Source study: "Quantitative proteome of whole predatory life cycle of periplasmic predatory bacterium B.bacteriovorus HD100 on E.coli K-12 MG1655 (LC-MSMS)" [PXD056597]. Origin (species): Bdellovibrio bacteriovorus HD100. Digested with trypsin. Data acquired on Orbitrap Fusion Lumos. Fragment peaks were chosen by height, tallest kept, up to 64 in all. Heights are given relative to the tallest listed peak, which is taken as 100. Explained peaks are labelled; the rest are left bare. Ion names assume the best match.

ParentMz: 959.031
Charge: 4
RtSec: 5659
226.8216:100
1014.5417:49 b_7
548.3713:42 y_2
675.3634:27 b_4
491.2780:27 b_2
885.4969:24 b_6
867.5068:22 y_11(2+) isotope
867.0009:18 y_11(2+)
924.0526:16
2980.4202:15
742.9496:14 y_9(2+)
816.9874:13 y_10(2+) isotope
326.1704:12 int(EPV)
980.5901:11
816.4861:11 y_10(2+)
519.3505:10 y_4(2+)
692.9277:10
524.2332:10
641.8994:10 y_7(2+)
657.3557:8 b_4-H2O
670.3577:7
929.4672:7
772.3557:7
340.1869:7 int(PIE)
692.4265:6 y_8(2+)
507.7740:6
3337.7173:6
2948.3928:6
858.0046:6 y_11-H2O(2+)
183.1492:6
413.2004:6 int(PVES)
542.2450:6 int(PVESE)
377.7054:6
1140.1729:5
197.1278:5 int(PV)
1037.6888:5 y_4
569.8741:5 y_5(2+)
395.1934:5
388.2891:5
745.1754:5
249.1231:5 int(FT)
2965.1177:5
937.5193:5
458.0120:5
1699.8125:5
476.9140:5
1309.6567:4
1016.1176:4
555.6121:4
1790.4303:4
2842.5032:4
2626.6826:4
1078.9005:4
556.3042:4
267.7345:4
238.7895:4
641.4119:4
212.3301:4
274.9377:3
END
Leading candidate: (tmtpro)-ADPSPIEPVESEFTALITFTTGSTGK(tmtpro)PK(tmtpro)
ID confidence: 90%
Modified residues: a TMTpro tag on the N-terminus, a TMTpro tag on K26 and a TMTpro tag on K28
Backbone bonds with an ion: 12 of 27
Protein's organism: Bdellovibrio bacteriovorus
Neutral mass: 3832.095 Da
Stretches of unproven order: A1-D2, P3-S4, P5-I6, P8-I17, G22-S23, G25-K26, P27-K28